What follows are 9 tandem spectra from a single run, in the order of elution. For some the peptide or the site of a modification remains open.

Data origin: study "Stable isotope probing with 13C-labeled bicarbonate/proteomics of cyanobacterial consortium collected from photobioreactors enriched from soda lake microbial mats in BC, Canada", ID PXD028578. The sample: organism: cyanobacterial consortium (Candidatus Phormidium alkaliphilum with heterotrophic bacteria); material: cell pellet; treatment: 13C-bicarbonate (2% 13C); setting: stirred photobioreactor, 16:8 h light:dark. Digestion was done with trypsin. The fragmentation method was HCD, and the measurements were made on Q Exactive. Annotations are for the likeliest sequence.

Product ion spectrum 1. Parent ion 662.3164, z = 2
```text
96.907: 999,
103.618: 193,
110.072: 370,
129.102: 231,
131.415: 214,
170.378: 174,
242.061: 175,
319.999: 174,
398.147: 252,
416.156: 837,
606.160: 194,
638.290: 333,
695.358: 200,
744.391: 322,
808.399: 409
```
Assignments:
imm. H: 110.072
b3-H2O: 398.147
b3: 416.156
y6: 638.290
y8: 808.399
Candidate: YDHVAVGTGTM[+15.9949]R picked at isotope +1
Certainty: 0.80

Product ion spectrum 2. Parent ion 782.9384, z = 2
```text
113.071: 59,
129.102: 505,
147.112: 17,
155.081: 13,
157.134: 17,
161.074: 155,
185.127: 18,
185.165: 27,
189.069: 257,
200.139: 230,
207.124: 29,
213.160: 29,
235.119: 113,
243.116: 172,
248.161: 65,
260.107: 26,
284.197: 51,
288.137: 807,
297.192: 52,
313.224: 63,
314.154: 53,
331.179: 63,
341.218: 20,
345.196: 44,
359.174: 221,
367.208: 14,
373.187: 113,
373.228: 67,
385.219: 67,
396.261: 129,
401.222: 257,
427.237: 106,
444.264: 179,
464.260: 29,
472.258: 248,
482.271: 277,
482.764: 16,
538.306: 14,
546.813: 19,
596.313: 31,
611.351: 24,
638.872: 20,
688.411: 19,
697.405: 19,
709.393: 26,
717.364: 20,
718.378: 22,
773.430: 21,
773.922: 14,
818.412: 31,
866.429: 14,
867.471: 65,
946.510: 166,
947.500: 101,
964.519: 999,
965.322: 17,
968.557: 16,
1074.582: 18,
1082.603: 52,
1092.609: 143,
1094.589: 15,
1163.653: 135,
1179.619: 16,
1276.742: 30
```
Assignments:
y1-H2O: 129.102
y1: 147.112
int(PG): 155.081
int(LA-CO): 157.134
a2: 161.074
int(LA): 185.127
int(VL-CO): 185.165
b2: 189.069
int(AK): 200.139
int(PH-CO): 207.124
int(VL): 213.160
int(PH): 235.119
y2: 248.161
int(VLA): 284.197
b3: 288.137
int(AKP): 297.192
int(LAK): 313.224
y3-H2O: 367.208
a4: 373.228
y3: 385.219
b4: 401.222
a5: 444.264
y4-H2O: 464.260
b5: 472.258
y4: 482.271
y9 2+: 482.764
y10 2+: 546.813
y5: 596.313
y12 2+: 638.872
y13 2+: 688.411
b7: 697.405
y6: 709.393
parent-H2O 2+: 773.430
parent-NH3 2+: 773.922
y8: 867.471
y9-H2O: 946.510
y9-NH3: 947.500
y9: 964.519
b10: 968.557
b11: 1082.603
y10: 1092.609
y11: 1163.653
y12: 1276.742
Candidate: GMVLAKPGTINPHTK picked at isotope +1
Certainty: 0.99
Modified residues: none
Elemental formula: C69H118N20O19S
Calculated monoisotopic mass: 1562.8603 Da
Share of listed intensity explained: 82%

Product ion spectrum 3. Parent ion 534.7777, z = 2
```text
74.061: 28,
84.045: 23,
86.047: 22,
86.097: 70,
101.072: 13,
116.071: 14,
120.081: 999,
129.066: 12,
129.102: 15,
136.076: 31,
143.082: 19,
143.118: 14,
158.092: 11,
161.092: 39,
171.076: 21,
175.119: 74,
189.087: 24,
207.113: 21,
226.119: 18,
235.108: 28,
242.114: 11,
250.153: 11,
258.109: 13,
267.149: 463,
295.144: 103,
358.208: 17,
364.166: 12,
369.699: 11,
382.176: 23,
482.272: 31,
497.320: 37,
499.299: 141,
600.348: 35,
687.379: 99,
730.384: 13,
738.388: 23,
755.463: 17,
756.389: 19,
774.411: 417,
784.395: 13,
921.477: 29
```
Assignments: none
Candidate: no confident match

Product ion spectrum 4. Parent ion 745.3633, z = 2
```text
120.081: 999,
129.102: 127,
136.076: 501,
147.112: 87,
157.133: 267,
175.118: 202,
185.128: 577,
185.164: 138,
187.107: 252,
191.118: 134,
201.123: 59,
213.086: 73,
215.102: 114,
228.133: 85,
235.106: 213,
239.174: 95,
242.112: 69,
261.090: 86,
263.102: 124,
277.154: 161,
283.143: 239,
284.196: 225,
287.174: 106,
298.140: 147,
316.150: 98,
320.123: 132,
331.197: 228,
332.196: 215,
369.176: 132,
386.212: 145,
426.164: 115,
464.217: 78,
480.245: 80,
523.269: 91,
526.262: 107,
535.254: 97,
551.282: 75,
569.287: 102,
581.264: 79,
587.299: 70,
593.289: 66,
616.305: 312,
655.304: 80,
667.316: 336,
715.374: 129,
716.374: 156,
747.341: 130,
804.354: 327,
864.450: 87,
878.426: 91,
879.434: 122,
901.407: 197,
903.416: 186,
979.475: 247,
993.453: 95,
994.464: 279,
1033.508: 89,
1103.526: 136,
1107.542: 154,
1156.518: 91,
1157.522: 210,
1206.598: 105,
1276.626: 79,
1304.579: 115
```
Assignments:
a2: 187.107
b2: 215.102
y2-H2O: 261.090
b3-H2O: 298.140
b3: 316.150
b4-H2O: 369.176
y4: 464.217
y5: 535.254
b6-H2O: 569.287
b6: 587.299
y8: 804.354
y9: 903.416
y11: 1103.526
Candidate: DVTASLVGPDAGKEM
Certainty: 0.99
Modified residues: none
Elemental formula: C62H104N16O24S
Calculated monoisotopic mass: 1488.7130 Da
Share of listed intensity explained: 17%
Cleavage: one end was not made by the enzyme

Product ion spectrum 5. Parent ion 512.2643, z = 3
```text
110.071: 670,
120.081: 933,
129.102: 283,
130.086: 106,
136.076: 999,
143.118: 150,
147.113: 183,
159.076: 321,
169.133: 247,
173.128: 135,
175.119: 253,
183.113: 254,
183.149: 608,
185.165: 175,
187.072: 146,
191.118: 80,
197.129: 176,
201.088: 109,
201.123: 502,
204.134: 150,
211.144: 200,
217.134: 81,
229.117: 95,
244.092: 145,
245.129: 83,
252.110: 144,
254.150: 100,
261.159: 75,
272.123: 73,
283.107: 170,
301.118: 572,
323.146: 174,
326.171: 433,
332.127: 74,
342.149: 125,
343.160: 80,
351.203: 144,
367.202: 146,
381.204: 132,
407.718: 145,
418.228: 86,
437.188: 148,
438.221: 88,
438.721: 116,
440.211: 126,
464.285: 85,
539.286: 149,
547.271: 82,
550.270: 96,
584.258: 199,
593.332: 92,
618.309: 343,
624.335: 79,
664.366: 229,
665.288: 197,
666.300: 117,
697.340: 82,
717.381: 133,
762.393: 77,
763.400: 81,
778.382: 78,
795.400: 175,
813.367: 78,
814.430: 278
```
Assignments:
y1-H2O: 129.102
y1-NH3: 130.086
imm. Y: 136.076
y1: 147.113
a2: 159.076
b2: 187.072
b3: 244.092
int(AEA): 272.123
int(AEAA): 343.160
y8 2+: 407.718
y4: 418.228
b5-H2O: 440.211
b6-H2O: 539.286
y5: 547.271
y6: 618.309
y7: 717.381
y8: 814.430
Candidate: DAGLTVYPVAEAAEK picked at isotope +1
Certainty: 0.99
Modified residues: none
Elemental formula: C68H108N16O24
Calculated monoisotopic mass: 1532.7722 Da
Share of listed intensity explained: 29%

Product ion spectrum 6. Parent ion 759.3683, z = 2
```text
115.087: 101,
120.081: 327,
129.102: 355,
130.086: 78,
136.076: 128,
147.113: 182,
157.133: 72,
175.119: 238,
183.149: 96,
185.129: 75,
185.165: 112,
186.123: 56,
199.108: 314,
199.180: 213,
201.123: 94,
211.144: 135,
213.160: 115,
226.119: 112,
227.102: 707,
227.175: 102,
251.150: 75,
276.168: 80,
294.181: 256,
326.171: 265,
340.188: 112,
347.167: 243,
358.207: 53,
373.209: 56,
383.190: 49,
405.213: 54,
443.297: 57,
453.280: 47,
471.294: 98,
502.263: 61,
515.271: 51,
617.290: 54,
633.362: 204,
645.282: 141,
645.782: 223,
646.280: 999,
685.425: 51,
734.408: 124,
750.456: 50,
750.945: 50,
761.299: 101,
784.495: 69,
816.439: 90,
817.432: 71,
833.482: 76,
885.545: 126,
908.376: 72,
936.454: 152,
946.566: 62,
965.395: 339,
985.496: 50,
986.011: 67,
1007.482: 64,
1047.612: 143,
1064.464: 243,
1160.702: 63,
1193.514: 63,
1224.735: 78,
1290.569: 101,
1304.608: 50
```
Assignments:
imm. F: 120.081
y1: 175.119
a2: 199.180
b2: 227.175
int(PEV): 326.171
int(LPE): 340.188
y3: 347.167
int(PEVG): 383.190
y12 2+: 645.782
y6: 646.280
y7: 761.299
y8: 908.376
y9: 965.395
y10: 1064.464
y11: 1193.514
y12: 1290.569
Candidate: ILPEVGFDPSDGDR picked at isotope +1
Certainty: 0.99
Modified residues: none
Elemental formula: C66H101N17O24
Calculated monoisotopic mass: 1515.7205 Da
Share of listed intensity explained: 40%

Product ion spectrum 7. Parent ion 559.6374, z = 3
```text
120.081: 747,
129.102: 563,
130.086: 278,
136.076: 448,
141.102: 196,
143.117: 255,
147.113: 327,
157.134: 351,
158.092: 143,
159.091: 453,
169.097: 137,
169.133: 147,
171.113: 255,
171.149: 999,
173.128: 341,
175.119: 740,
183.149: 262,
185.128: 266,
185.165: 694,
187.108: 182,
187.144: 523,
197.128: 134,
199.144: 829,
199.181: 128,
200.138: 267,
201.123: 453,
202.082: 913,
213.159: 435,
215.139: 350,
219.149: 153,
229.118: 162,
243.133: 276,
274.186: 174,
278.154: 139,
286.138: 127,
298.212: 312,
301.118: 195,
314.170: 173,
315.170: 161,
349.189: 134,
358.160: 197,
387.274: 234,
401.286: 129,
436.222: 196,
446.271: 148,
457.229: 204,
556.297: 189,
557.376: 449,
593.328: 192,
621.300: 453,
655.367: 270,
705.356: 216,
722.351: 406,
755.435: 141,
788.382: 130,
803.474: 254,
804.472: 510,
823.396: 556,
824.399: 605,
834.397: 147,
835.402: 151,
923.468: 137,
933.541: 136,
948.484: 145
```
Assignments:
y1-H2O: 129.102
y1-NH3: 130.086
y1: 147.113
a2: 171.149
b2: 199.144
y2: 278.154
b3: 298.212
int(DVV): 314.170
y3: 349.189
int(LED): 358.160
y4: 436.222
int(VLED): 457.229
y6: 621.300
b6: 655.367
y7: 722.351
y8: 823.396
y8 M+1: 824.399
Candidate: VVVLEDVVTTGQSAMK picked at isotope +1
Certainty: 0.99
Modified residues: none
Elemental formula: C72H126N18O25S
Calculated monoisotopic mass: 1674.8862 Da
Share of listed intensity explained: 33%

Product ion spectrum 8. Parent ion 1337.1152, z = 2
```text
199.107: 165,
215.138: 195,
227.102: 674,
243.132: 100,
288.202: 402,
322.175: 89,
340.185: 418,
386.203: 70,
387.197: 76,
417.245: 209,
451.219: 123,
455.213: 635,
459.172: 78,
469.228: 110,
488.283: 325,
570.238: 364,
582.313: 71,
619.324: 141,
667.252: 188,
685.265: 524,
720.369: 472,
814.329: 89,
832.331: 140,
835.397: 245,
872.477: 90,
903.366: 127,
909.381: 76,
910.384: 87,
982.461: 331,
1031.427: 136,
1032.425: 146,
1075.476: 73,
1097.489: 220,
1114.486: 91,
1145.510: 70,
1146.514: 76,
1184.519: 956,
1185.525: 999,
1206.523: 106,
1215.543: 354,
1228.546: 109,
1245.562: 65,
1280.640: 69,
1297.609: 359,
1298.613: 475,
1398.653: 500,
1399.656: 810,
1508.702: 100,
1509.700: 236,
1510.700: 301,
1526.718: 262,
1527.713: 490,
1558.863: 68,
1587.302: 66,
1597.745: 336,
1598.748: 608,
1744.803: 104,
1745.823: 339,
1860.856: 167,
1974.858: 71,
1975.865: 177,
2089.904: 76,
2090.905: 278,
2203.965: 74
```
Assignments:
int(PE-CO): 199.107
a2: 215.138
int(PE): 227.102
b2: 243.132
y2: 288.202
b3-H2O: 322.175
b3: 340.185
y3: 417.245
b4-H2O: 451.219
int(PELD): 455.213
int(LDDD): 459.172
b4: 469.228
y4: 488.283
int(PELDD): 570.238
b5: 582.313
y5: 619.324
int(PELDDD): 685.265
y6: 720.369
y7: 835.397
b8-H2O: 909.381
b8-H2O M+1: 910.384
y8: 982.461
y9: 1097.489
b10: 1145.510
b10 M+1: 1146.514
y10: 1184.519
y10 M+1: 1185.525
y21-NH3 2+: 1206.523
y11: 1297.609
y11 M+1: 1298.613
y12: 1398.653
y12 M+1: 1399.656
y13-H2O: 1508.702
y13-NH3: 1509.700
y13-NH3 M+1: 1510.700
y13: 1526.718
y13 M+1: 1527.713
y14: 1597.745
y14 M+1: 1598.748
y15: 1744.803
y17: 1974.858
y17 M+1: 1975.865
y18: 2089.904
y18 M+1: 2090.905
Candidate: ELPELDDDFAQTISDFDTMAELR picked at isotope +2
Certainty: 0.80
Other candidates: ELPELDDDFAQ[+0.9840]TISDFDTMAELR picked at isotope +1 - 0.15
Deamidation and a 13C precursor both add about 1 Da.

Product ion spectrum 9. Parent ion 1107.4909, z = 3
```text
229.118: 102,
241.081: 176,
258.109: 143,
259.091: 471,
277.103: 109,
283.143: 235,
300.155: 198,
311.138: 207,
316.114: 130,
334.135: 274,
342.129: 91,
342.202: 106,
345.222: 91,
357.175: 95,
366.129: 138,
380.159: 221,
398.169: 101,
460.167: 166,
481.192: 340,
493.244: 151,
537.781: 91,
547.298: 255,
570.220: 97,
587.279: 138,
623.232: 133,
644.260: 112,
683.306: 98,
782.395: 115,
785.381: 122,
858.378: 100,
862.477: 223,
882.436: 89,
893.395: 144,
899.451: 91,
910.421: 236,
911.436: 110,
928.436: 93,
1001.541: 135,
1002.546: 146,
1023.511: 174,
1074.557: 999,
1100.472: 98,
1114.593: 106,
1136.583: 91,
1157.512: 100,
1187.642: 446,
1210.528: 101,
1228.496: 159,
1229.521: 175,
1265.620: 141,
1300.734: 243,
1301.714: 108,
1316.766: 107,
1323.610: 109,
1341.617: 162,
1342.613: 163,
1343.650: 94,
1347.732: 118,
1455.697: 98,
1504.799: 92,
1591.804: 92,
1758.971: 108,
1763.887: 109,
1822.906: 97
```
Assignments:
y2-H2O: 259.091
y2: 277.103
a2: 283.143
int(IDA): 300.155
b2: 311.138
y3-H2O: 316.114
int(LID): 342.202
int(YSD): 366.129
b3-H2O: 380.159
b3: 398.169
int(DSQE): 460.167
y4: 481.192
b4-H2O: 493.244
y5: 644.260
b7: 858.378
b10: 1100.472
b11: 1157.512
b12-H2O: 1210.528
b13-H2O: 1323.610
b13: 1341.617
b13 M+1: 1342.613
Candidate: YFSIMSEGGQGALIDALVDSQEYSDYFGEE
Certainty: 0.90
Modified residues: none
Elemental formula: C147H210N32O54S
Calculated monoisotopic mass: 3319.4391 Da
Share of listed intensity explained: 34%
Cleavage: one end was not made by the enzyme